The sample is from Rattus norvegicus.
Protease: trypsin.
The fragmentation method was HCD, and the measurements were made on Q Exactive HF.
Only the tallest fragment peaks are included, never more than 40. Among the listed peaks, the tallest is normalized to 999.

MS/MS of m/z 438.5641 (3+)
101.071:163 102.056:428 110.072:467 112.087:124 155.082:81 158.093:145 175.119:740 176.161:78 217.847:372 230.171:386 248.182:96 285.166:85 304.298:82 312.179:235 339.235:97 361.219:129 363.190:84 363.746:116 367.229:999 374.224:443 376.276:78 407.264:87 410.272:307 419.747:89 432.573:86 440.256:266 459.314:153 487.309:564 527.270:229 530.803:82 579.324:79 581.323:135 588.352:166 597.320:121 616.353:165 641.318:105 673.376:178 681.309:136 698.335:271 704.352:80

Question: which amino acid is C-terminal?
The residue is arginine (R).

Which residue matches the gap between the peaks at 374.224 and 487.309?
The gap comes to 113.085. The residue that fits is leucine or isoleucine (L/I), residue mass 113.084.

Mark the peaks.
y1 (175.119) | y2 (312.179) | y4 (527.270) | y5 (641.318) | y6 (698.335) | b2 (374.224) | b3 (487.309) | b4 (616.353) | b5 (673.376) | y1-NH3 (158.093) | y6-NH3 (681.309) | a3 (459.314) | immonium Q (101.071) | immonium E (102.056) | immonium H (110.072) | immonium R-NH3 (112.087) | tag ion (230.171)

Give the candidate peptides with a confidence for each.
  [TMT6plex]-GSLEGNSQHR | 99%